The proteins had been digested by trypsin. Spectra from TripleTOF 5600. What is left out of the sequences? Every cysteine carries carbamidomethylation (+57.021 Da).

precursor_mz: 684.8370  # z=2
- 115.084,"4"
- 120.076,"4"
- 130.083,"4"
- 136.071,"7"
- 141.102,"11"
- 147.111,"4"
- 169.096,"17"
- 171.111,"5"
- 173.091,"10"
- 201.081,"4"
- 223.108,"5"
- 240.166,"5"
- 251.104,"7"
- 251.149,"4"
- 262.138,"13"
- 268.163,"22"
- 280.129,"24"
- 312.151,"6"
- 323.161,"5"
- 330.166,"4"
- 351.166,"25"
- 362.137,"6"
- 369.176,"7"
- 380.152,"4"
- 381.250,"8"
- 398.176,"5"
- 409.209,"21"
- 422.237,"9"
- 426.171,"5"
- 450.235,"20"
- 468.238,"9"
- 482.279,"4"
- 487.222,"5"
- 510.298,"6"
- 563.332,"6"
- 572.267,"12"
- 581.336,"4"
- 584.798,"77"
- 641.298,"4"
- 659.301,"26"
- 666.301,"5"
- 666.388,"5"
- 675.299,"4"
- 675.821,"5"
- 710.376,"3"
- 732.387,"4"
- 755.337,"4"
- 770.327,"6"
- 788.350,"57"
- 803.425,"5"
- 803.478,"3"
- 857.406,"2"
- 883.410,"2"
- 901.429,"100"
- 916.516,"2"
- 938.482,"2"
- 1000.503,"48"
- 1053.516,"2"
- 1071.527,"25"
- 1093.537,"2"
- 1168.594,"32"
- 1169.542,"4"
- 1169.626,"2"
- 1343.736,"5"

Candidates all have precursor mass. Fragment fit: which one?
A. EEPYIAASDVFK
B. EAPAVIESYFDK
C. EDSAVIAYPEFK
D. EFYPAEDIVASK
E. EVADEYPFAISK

B

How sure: confident
Assignments: 141.102 internal-AP-CO, 147.111 y1, 169.096 internal-AP, 171.111 internal-AV, 173.091 a2, 223.108 internal-SY-CO, 251.104 internal-SY, 262.138 y2, 268.163 internal-PAV, 280.129 b3-H2O, 330.166 internal-IES, 351.166 b4-H2O, 369.176 b4, 381.250 internal-PAVI, 409.209 y3, 450.235 b5-H2O, 468.238 b5, 572.267 y4, 581.336 b6, 584.798 y10²⁺, 641.298 y5-H2O, 659.301 y5, 675.821 parent-H2O²⁺, 710.376 b7, 770.327 y6-H2O, 788.350 y6, 883.410 y7-H2O, 901.429 y7, 1000.503 y8, 1053.516 y9-H2O, 1071.527 y9, 1168.594 y10